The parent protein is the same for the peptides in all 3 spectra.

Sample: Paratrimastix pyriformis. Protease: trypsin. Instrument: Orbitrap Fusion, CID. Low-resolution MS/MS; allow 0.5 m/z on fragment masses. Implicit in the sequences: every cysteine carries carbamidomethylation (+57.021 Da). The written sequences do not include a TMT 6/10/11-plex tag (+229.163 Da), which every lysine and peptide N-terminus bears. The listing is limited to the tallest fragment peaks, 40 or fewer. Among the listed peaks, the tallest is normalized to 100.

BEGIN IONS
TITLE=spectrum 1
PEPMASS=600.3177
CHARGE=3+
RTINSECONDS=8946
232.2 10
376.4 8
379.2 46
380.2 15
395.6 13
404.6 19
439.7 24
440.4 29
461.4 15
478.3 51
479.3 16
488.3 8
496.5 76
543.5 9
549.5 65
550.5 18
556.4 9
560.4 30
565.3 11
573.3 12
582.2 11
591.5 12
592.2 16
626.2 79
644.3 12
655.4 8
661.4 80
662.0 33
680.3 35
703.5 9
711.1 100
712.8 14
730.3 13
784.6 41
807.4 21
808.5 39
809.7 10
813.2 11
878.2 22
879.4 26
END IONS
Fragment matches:
* 232.2 = y2
* 379.2 = y3
* 478.3 = y4
* 549.5 = y5
* 680.3 = y6
* 808.5 = y7
* 461.4 = y8++
* 644.3 = b4
* 807.4 = b5
* 496.5 = b7++
* 560.4 = b8++
* 626.2 = b9++
* 661.4 = b10++
* 711.1 = b11++
* 784.6 = b12++
* 813.2 = b13++
* 380.2 = y3 M+1
* 479.3 = y4 M+1
* 550.5 = y5 M+1
* 809.7 = y7 M+1
Candidate peptides:
1) DEGLYALQMAVFGR [0.99]

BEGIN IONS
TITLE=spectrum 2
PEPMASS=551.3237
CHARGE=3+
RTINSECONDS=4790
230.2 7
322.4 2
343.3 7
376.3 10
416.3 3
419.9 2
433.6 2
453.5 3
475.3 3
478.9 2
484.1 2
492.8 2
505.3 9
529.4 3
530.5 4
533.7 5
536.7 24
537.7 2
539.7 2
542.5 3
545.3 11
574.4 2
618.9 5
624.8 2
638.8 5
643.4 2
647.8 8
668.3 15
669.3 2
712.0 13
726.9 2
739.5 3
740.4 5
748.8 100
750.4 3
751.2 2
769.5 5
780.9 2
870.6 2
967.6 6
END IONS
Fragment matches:
* 376.3 = y1
* 505.3 = y2
* 668.3 = y3
* 769.5 = y4
* 870.6 = y5
* 967.6 = y6
* 618.9 = y8++
* 416.3 = b1
* 529.4 = b2
* 343.3 = b3++
* 492.8 = b6++
* 638.8 = b8++
* 475.3 = y6-H2O++
* 545.3 = p-H2O+++
* 669.3 = y3 M+1
Candidate peptides:
1) WLRPTTYEK [0.99]

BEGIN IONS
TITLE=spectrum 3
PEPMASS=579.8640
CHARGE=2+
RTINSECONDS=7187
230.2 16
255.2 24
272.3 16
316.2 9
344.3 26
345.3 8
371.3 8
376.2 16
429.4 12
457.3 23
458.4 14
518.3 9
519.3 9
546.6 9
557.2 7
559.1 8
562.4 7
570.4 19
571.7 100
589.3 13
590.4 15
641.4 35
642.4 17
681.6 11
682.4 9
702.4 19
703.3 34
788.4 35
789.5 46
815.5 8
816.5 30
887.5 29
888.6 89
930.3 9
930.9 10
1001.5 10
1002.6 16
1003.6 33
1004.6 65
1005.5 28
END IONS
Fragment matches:
* 272.3 = y2
* 371.3 = y3
* 518.3 = y4
* 589.3 = y5
* 702.4 = y6
* 815.5 = y7
* 344.3 = b1
* 457.3 = b2
* 570.4 = b3
* 641.4 = b4
* 788.4 = b5
* 887.5 = b6
* 255.2 = y2-NH3
* 316.2 = a1
* 429.4 = a2
* 571.7 = p-NH3++
* 642.4 = b4 M+1
Candidate peptides:
1) NLLAFVPR [0.99]

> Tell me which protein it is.
Auxin transport protein BIG (PAPYR_8637, A0ABQ8UET3).